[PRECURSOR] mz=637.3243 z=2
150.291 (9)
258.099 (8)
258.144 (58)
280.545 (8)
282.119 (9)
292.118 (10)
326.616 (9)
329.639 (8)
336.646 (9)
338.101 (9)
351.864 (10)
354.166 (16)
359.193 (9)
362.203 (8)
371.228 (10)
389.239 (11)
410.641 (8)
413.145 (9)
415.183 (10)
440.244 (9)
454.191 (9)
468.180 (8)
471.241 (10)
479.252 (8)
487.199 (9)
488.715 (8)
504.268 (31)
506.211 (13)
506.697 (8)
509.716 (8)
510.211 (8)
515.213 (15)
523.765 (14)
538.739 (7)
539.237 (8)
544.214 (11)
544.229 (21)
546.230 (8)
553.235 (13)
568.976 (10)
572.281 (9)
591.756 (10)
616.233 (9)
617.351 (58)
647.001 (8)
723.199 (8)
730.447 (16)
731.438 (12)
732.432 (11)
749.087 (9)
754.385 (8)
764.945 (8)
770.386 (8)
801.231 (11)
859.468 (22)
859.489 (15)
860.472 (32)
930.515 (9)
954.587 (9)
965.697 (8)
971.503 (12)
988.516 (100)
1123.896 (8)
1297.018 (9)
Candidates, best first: {"(+57.02)-DIEEIIDELK": "likely, 75%"}
Peak identities: y_3 (389.239) | y_4 (504.268) | y_5 (617.351) | y_6 (730.447) | y_7 (859.468) | y_8 (988.516) | b_3 (415.183) | b_4 (544.229) | b_6 (770.386) | y_3-H2O (371.228) | y_8-NH3 (971.503) | a_2 (258.144)

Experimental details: Sample organism: Homo sapiens. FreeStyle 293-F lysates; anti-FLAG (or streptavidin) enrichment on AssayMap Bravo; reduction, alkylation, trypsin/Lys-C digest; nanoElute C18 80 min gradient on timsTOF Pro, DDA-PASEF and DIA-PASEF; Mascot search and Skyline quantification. Sample details: strain: FreeStyle 293-F; material: cells; treatment: vehicle (DMSO); time: 10 min. Cleaved with trypsin.